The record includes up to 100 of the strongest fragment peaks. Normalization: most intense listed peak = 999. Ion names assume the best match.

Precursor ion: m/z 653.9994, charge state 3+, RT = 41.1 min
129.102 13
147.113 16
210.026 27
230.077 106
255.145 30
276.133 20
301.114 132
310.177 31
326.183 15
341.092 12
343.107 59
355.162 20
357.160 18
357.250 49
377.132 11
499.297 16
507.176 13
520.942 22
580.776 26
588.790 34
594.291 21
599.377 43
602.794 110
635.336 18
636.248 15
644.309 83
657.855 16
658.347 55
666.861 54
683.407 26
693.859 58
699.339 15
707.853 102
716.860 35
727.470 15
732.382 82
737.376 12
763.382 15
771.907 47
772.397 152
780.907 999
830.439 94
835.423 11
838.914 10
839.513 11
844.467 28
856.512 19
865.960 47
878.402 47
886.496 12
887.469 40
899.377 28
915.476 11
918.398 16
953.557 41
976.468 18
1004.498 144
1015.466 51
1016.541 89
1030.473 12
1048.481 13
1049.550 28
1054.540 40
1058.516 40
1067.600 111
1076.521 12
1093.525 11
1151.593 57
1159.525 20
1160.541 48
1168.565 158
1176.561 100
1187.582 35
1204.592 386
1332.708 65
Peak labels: 129.102 y1-H2O, 147.113 y1, 230.077 b2, 301.114 b3, 357.160 int PMQ, 357.250 y3, 657.855 y11-H2O^2, 658.347 y11-NH3^2, 666.861 y11^2, 683.407 y6, 732.382 y12^2, 771.907 y13-H2O^2, 772.397 y13-NH3^2, 780.907 y13^2, 830.439 y14^2, 839.513 y7, 865.960 y15^2, 953.557 y8, 1067.600 y9, 1332.708 y11
Proposed sequence: DNAVPMQHNNRPTQPLK [99%]
Elemental formula: C82H134N28O26S; Calculated mass: 1958.9745 Da; Precursor error: +1.0 ppm; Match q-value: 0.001; Protein: Carbonic anhydrase 1 (CA1, P00915); Protein positions: 237-253; Species: Homo sapiens; Measured neutral mass: 1958.976 Da; Cleavage: one end was not made by the enzyme; Order not shown by the fragments: D1-N2, Q7-H8, P12-Q14, P15-L16

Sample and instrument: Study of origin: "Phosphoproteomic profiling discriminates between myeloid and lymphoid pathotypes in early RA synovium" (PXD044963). Sampled organism(s): Homo sapiens. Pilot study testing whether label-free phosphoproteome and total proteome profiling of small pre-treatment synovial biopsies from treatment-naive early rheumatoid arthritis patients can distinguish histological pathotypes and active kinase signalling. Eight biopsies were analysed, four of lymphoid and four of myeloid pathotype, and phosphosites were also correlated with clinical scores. Conditions of this sample: material: synovial tissue biopsy; clinical group: rheumatoid arthritis, lymphoid pathotype; treatment: none (treatment-naive); extract: total proteome. Digestion of the proteins employed trypsin. MS/MS acquired on Q Exactive.